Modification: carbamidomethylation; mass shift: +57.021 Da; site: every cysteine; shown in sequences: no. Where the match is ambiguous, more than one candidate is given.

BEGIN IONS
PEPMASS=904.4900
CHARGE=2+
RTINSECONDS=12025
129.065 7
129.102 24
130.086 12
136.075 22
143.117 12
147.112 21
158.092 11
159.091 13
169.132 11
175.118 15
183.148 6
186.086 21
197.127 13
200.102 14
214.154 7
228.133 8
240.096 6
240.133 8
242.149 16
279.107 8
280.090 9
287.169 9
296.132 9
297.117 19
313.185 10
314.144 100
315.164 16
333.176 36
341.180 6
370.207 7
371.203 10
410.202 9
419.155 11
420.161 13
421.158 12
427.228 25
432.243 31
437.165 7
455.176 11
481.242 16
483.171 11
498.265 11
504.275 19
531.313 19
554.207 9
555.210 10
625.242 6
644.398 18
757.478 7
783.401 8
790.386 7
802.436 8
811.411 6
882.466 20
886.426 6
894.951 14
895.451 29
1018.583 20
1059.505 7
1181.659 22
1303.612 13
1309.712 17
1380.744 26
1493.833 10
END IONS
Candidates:
  NAQLAQYNFILVVGEK isolated at M+1 0.90
PTMs: none
Molecular formula: C83H131N21O24
Calculated monoisotopic mass: 1805.9676 Da
Bonds covered: 12 of 15
Precursor neutral mass: 1806.965 Da (M+1 peak)
Assignments: 129.102 (y1-H2O), 130.086 (y1-NH3), 136.075 (immonium Y), 147.112 (y1), 158.092 (a2), 186.086 (b2), 200.102 (internal AQ), 214.154 (internal QL-CO), 242.149 (internal QL), 296.132 (b3-H2O), 297.117 (b3-NH3), 313.185 (internal AQL), 314.144 (b3), 315.164 (y3-H2O), 333.176 (y3), 410.202 (b4-NH3), 427.228 (b4), 432.243 (y4), 481.242 (b5-NH3), 498.265 (b5), 531.313 (y5), 644.398 (y6), 757.478 (y7), 802.436 (y14-H2O++), 1018.583 (y9), 1181.659 (y10), 1309.712 (y11), 1380.744 (y12), 1493.833 (y13)

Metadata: Sample origin: Homo sapiens. The sample: material: glioblastoma cell line cells. The fragments were produced by HCD.